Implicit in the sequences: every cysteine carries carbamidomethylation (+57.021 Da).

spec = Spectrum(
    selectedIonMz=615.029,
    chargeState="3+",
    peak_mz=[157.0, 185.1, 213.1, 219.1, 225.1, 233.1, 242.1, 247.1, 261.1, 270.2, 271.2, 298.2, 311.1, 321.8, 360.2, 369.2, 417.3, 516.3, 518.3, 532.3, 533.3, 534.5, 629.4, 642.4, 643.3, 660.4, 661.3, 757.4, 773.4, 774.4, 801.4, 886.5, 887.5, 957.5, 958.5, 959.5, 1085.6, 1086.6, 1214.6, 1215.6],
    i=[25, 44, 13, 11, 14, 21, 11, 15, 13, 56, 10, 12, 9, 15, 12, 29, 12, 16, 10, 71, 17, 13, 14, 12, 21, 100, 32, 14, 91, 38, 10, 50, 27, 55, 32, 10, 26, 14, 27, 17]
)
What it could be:
1. GVLVFLEQALIQYALR[+10.0083]: 0.99
PTMs: a heavy SILAC label on R16; Theoretical neutral mass: 1842.0643 Da; Intensity explained: 75%; Bond coverage: 10 of 15; Protein's organism: Homo sapiens; Observed mass: 1842.065 Da
Labelled peaks:
mz,ion
157.0,b2
185.1,y1
242.1,a3
270.2,b3
298.2,y2
369.2,y3 or b4
516.3,b5
532.3,y4
533.3,y4 isotope
629.4,b6
642.4,y5-H2O
643.3,y5-NH3
660.4,y5
661.3,y5 isotope
773.4,y6
774.4,y6 isotope
886.5,y7 or b8
957.5,y8 or b9
1085.6,y9
1086.6,y9 isotope
1214.6,y10
1215.6,y10 isotope

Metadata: The analysed material came from Homo sapiens. Instrument used: Orbitrap Fusion. Fragment m/z values are accurate only to about 0.5.